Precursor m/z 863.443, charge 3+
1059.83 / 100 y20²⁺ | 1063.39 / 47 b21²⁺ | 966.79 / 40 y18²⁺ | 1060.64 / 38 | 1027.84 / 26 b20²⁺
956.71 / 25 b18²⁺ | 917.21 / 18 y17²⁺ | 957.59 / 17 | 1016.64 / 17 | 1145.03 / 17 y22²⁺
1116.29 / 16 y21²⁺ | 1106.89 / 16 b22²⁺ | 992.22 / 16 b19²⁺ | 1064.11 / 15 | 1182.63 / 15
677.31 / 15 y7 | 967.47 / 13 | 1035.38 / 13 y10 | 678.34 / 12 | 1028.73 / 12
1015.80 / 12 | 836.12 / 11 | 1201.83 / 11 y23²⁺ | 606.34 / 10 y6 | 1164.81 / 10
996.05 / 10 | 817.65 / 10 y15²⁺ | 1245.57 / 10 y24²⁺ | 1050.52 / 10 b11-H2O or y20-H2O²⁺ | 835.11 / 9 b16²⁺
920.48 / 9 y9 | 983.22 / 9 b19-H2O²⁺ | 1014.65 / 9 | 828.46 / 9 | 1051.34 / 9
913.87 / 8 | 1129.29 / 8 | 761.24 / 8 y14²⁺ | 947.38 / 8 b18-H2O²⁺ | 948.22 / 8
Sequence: VSNGISVVQAILRTDDGWAAASDSR - near certain, 99%
Modifications: none | Molecular formula: C109H178N34O39 | Intensity explained: 65% | Bond coverage: 16 of 24 | Protein: Glutathione hydrolase (GGT2, A0A8V1A0P1) | Residues: 642-666 | Species: Gallus gallus

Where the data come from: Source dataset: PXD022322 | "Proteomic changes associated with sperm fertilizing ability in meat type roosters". Sample from Gallus gallus. Sperm protein content of fertile (fertility above 70%) and subfertile (below 40%) meat-type roosters was compared by label-free GeLC-MS/MS. The aim was to find proteins linked to sperm fertilizing ability. Sample details: material: spermatozoa. Cleavage enzyme: trypsin. These spectra were measured on LTQ Orbitrap Velos. Low-resolution MS/MS; allow 0.5 m/z on fragment masses.